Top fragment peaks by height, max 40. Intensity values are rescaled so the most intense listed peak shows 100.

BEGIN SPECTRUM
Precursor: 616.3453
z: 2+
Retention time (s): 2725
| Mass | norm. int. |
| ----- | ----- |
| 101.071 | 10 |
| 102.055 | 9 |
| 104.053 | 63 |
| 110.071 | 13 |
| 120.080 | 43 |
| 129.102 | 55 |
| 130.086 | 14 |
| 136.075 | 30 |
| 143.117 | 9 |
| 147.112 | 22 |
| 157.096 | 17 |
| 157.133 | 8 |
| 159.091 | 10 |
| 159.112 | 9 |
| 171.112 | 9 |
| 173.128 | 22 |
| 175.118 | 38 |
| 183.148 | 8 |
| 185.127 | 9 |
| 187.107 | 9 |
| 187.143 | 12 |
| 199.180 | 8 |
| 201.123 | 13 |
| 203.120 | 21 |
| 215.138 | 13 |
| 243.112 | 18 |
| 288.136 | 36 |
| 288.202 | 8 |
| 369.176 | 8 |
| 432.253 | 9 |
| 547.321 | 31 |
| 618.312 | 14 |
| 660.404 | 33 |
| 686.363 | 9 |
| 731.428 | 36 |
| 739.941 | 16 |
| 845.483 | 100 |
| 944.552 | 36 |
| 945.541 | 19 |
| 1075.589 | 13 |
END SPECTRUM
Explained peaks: y1 at 175.118, y5 at 547.321, y6 at 660.404, y7 at 731.428, y8 at 845.483, y9 at 944.552, y10 at 1075.589, b2 at 157.096, b3 at 288.136, a2 at 129.102, int AL-CO at 157.133, int LS-CO at 173.128, int AL at 185.127, int LS at 201.123, immonium M at 104.053
Best candidate: GVMVNALSLATR (secure, 99%)
Mods: none; Precursor error: +0.5 ppm; Matched intensity: 59%; Bond coverage: 7 of 11; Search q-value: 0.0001; Neutral mass: 1230.676 Da

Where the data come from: Peptides were generated by digestion with trypsin. The peptides were measured on Q Exactive HF.